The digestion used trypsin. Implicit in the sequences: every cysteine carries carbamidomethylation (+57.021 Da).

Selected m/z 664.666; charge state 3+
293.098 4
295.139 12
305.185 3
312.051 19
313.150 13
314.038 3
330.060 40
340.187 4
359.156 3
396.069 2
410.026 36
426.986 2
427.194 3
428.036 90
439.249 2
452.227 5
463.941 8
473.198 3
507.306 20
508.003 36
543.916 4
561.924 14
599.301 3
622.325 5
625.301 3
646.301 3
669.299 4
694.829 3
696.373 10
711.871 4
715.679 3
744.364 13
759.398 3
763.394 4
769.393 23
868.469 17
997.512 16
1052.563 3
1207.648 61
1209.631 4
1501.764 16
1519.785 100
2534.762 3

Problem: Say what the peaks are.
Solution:
mz,ion
507.306,y4
622.325,y5
769.393,y6
868.469,y7
997.512,y8
1207.648,y10
711.871,y13 2+
1519.785,y14
359.156,b3
473.198,b4
1501.764,y14-H2O
313.150,internal-PGGT
340.187,internal-PIE

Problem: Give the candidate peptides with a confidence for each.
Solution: TEQNPGGTPIEVFDGFRK, 99%

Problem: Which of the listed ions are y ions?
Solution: y4, y5, y6, y7, y8, y10, y13 and y14.

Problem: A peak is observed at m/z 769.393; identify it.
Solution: m/z 769.393 is assigned as y6, that is, the last 6 residues (FDGFRK), charge 1+.

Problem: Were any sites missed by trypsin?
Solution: 1 missed, following R17.

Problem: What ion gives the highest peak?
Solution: m/z 1519.785 is assigned as y14, that is, the last 14 residues (PGGTPIEVFDGFRK), charge 1+.